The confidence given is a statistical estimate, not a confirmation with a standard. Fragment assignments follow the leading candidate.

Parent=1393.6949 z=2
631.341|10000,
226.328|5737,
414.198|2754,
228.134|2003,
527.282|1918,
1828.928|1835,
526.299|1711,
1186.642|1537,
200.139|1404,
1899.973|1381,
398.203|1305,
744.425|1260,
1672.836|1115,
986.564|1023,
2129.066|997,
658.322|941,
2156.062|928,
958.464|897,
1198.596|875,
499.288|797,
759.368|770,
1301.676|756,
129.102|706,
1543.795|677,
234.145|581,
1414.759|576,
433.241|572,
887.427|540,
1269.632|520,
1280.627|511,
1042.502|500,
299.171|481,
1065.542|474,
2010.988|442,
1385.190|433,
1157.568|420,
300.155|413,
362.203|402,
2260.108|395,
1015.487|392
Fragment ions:
y6	631.341
b4	414.198
b2	228.134
b5	527.282
y17	1828.928
internal-PTAQK	526.299
y11	1186.642
a2	200.139
y18	1899.973
internal-PTAQ	398.203
y7	744.425
y15	1672.836
y9	986.564
y20	2129.066
b6	658.322
b20	2156.062
b9	958.464
a5	499.288
b7	759.368
y12	1301.676
y14	1543.795
y2	234.145
y13	1414.759
y4	433.241
b8	887.427
b3	299.171
y19-NH3	2010.988
parent-NH3++	1385.190
internal-IAD	300.155
y3	362.203
y21	2260.108
b10	1015.487
Top candidate: NIADLMTQAGVEELDAENKIPTAQKS
Posterior probability: 99%
Mods: none
Molecular formula: C117H196N32O44S
Theoretical neutral mass: 2785.3804 Da
Explained intensity: 81%
Bonds covered: 20 of 25
Neutral mass: 2785.375 Da
Order not shown by the fragments: N1-I2, A16-E17, N18-K19, P21-T22, K25-S26

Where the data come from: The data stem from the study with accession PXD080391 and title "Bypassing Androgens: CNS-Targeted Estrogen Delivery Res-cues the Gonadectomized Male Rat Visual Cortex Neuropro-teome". organism=Rattus norvegicus. Sample details: strain: Brown Norway; material: visual cortex. Digestion enzyme: trypsin. Note that the instrument was Orbitrap Exploris 480.